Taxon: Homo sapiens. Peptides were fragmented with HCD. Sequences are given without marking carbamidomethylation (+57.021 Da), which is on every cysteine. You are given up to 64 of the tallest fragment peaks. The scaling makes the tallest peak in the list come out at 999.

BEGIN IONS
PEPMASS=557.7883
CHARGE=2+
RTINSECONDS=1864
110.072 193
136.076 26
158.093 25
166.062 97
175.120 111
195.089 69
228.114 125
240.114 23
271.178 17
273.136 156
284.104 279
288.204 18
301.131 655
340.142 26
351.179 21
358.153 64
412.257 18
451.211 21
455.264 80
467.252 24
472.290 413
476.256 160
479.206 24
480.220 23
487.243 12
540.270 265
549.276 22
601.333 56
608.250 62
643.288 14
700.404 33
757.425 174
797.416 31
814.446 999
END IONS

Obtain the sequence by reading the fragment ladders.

The precursor ion at m/z 557.7883 carries charge 2+, so its neutral mass is 1113.562 Da.

y series, C-terminal end first, starting from the mass of water plus a proton (19.018):
y1 175.120: +156.102 = R
y2 288.204: +113.084 = L/I
y4 472.290: +184.086 = a gap (could be P + S, in either order)
y5 601.333: +129.043 = E
y6 700.404: +99.071 = V
y7 757.425: +57.021 = G
y8 814.446: +57.021 = G
Between the last y ion and the whole peptide (MH+): 300.12 = a gap (could be H + Y, or N + W, in either order)

b ions: N-terminus first, starting mass one proton (1.007):
b2 301.131: +300.124 = a gap (could be H + Y, or N + W, in either order)
b3 358.153: +57.022 = G
b(n) 643.288: +285.135 = a gap (could be E + R, or V + W, in either order)

These singly charged ions give only part of the sequence: [300.124]GGVE[184.086]LR. Any L could be I.

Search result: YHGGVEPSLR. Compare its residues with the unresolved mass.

Gap 300.124 -> YH (300.122)
Gap 184.086 -> PS (184.085)
Calculated mass 1113.557 Da; observed 1113.562 Da.

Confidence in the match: firm
Fragment annotation:
- y1+, 175.120
- y2+, 288.204
- y4+, 472.290
- y5+, 601.333
- y6+, 700.404
- y7+, 757.425
- y8+, 814.446
- y9++, 476.256
- b2+, 301.131
- b3+, 358.153
- b6+, 643.288
- y1-NH3+, 158.093
- y2-NH3+, 271.178
- y4-NH3+, 455.264
- y8-NH3+, 797.416
- y9-H2O++, 467.252
- b3-H2O+, 340.142
- a2+, 273.136
- precursor-NH3++, 549.276
- int(HG), 195.089
- int(HGGV), 351.179
- imm H, 110.072
- imm Y, 136.076